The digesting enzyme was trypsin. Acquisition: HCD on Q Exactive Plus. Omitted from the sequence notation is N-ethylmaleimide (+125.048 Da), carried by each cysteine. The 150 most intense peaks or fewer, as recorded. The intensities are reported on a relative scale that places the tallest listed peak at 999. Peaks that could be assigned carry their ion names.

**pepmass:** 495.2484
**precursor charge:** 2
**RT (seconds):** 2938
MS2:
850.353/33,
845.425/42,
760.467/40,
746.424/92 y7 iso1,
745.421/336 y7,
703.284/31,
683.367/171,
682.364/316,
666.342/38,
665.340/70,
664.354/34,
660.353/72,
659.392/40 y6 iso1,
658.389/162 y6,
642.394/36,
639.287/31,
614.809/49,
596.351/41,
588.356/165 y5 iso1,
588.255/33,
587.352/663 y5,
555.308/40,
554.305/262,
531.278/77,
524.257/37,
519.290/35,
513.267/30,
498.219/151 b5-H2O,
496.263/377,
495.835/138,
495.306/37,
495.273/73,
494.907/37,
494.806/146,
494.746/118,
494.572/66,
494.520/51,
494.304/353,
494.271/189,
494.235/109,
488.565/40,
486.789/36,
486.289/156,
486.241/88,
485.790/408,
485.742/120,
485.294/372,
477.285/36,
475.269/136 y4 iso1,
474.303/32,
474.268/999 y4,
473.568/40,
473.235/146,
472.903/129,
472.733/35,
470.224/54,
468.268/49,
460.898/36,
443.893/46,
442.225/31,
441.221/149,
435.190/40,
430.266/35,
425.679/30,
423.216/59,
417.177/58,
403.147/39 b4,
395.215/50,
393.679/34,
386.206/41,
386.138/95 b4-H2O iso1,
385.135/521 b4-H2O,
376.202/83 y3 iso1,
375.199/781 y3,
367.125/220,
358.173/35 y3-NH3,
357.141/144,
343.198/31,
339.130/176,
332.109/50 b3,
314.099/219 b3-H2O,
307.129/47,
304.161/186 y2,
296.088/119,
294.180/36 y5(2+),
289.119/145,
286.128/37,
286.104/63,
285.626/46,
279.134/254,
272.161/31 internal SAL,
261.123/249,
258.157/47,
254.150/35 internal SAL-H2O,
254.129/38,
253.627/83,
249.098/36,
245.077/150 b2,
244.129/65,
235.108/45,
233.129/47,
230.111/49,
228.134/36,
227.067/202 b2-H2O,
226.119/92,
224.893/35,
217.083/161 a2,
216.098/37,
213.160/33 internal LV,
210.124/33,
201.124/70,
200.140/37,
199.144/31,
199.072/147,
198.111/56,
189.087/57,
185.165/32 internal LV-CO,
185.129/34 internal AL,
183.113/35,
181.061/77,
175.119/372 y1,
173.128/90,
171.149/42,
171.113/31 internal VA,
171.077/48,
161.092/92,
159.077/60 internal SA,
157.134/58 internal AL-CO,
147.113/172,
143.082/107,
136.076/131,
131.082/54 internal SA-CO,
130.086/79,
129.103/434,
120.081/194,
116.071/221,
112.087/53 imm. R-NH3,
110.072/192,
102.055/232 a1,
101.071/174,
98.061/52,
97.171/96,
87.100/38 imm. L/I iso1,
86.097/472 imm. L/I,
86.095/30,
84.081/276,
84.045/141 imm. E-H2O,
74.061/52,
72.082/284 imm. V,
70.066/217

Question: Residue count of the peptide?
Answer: The peptide has 9 residues.

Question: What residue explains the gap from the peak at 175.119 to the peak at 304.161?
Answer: Subtraction gives 129.042, which matches the residue mass of glutamate (E) (129.043).

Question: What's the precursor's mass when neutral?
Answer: The value is 988.482 Da, the product of (m/z − 1.00728) and 2.

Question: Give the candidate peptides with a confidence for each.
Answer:
  EDSALVAER: confident
Likely co-fragmented peptide: STDKVVFDEHM[Oxidation]R, charge 3, m/z 493.90; its peaks: 189.087 (b2); 531.278 (b5); 588.255 (y4); 703.284 (y5); 850.353 (y6)